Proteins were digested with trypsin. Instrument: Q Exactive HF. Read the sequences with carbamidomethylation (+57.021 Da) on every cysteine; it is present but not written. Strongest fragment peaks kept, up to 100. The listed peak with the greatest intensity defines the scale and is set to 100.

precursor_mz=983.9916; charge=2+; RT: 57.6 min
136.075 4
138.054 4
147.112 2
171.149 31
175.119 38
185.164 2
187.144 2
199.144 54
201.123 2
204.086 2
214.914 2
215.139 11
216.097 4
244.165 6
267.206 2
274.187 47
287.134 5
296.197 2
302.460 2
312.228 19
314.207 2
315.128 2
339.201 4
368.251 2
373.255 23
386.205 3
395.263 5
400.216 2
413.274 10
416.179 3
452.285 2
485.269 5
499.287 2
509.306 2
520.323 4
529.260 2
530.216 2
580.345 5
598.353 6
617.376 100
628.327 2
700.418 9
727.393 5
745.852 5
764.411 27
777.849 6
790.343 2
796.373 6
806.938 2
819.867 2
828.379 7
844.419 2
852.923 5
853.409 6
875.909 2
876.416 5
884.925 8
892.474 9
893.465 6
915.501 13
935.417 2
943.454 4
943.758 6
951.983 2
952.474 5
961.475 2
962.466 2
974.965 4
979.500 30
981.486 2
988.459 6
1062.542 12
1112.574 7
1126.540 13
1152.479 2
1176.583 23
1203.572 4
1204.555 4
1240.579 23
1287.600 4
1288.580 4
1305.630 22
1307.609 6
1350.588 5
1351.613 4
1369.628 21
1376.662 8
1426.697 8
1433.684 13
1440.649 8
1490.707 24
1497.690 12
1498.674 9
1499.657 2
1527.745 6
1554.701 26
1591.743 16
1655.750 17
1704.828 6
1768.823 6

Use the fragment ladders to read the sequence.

The 2+ precursor ion, m/z 983.9916, has neutral mass 1965.969 Da.

y-ion ladder, read starting at the C-terminus, from H2O plus a proton (19.018):
y1 175.119: +156.101 = R
y2 274.187: +99.068 = V
y3 373.255: +99.068 = V
y4 520.323: +147.068 = F
y5 617.376: +97.053 = P
y6 764.411: +147.035 = M(+15.99)
y7 892.474: +128.063 = Q
y8 979.500: +87.026 = S
y9 1126.540: +147.040 = M(+15.99)
y10 1240.579: +114.039 = N
y11 1369.628: +129.049 = E
y12 1440.649: +71.021 = A
y13 1497.690: +57.041 = G
y14 1554.701: +57.011 = G
y15 1655.750: +101.049 = T
y16 1768.823: +113.073 = L/I
Remaining mass between the last y ion and MH+: 198.15 = perhaps V + V

b ions in order from the N-terminus, measured from a proton (1.007):
b2 199.144: +198.137 = perhaps V + V
b3 312.228: +113.084 = L/I
b4 413.274: +101.046 = T
b? 598.353: +185.079 = a gap (could be A + N, or G + Q, in either order)
b? 727.393: +129.040 = E
b? 1203.572: +476.179 = a gap that this step does not resolve
b? 1350.588: +147.016 = M(+15.99)

Sequence with mass gaps: [198.137]LTGGAENM[+15.9949]SQM[+15.9949]PFVVR. L stands for leucine or isoleucine, which have the same mass.

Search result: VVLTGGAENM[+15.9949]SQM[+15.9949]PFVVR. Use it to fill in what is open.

VV accounts for the 198.137 gap (calc. 198.137).
Total: 1965.965 Da calculated, 1965.969 Da from the precursor.

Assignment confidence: 0.99
Fragment matches: y1 at 175.12, y2 at 274.19, y3 at 373.26, y4 at 520.32, y5 at 617.38, y6 at 764.41, y7 at 892.47, y8 at 979.50, y9 at 1126.54, y10 at 1240.58, y11 at 1369.63, y12 at 1440.65, y13 at 1497.69, y14 at 1554.70, y14^2 at 777.85, y15 at 1655.75, y15^2 at 828.38, y16 at 1768.82, y16^2 at 884.93, b2 at 199.14, b3 at 312.23, b4 at 413.27, b7 at 598.35, b8 at 727.39, b12 at 1203.57, b13 at 1350.59, y6-CH4SO at 700.42, y8-CH4SO at 915.50, y8-NH3 at 962.47, y9-CH4SO at 1062.54, y10-CH4SO at 1176.58, y11-CH4SO at 1305.63, y11-H2O at 1351.61, y12-CH4SO at 1376.66, y13-CH4SO at 1433.68, y14-CH4SO at 1490.71, y14-CH4SO^2 at 745.85, y15-CH4SO at 1591.74, y15-NH3^2 at 819.87, y16-CH4SO at 1704.83, y16-CH4SO^2 at 852.92, y16-H2O^2 at 875.91, y16-NH3^2 at 876.42, b4-H2O at 395.26, b5-H2O at 452.29, b6-H2O at 509.31, b7-H2O at 580.35, a2 at 171.15, precursor-CH4SO^2 at 951.98, internal LT-CO at 187.14, internal LT at 215.14, internal SQ at 216.10, internal TGGA at 287.13, internal VLT-H2O at 296.20, internal VLT at 314.21, internal AEN at 315.13